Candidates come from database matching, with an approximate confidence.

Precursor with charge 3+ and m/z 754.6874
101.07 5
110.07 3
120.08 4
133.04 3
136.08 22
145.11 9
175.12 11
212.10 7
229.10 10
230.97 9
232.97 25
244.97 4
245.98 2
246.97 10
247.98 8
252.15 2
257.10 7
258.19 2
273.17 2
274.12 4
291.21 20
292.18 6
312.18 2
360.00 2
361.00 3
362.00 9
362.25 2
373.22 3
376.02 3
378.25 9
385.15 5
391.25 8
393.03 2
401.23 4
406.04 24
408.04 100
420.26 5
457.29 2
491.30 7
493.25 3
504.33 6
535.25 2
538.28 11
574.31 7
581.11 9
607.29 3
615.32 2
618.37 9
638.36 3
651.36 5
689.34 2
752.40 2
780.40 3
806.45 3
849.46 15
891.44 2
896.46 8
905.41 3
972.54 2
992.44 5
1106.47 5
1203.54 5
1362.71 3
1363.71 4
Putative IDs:
* [iTRAQ4plex]-FVINYDYPNSSEDYVHR [0.99]
Mods: an iTRAQ 4-plex tag on the N-terminus
Molecular formula: C100[13C]3H144N25[15N]O32
Error: -4.7 ppm
Matched intensity: 23%
Cleavages seen: 12 of 16
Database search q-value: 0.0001
Source protein: Probable ATP-dependent RNA helicase DDX17 (Ddx17, Q501J6)
Position in protein: 410-426
Organism: Mus musculus
Order taken from the database: Y5-D6, P8-N9, S11-E12, Y14-V15
Fragment ions: 175.12 -> y1 | 312.18 -> y2 | 574.31 -> y4 | 689.34 -> y5 | 905.41 -> y7 | 992.44 -> y8 | 1203.54 -> y10 | 292.18 -> b1 | 391.25 -> b2 | 504.33 -> b3 | 618.37 -> b4 | 896.46 -> b6 | 110.07 -> imm. H | 120.08 -> imm. F | 136.08 -> imm. Y | 145.11 -> cleaved tag

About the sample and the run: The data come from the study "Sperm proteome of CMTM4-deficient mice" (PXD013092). The specimen is from Mus musculus. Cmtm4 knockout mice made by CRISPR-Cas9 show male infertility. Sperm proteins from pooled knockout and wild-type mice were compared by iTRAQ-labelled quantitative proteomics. Recorded for this sample: material: sperm; itraq mix: Cmtm4 knockout and wild type. Proteins were proteolysed with trypsin. The mass spectrometer was Q Exactive.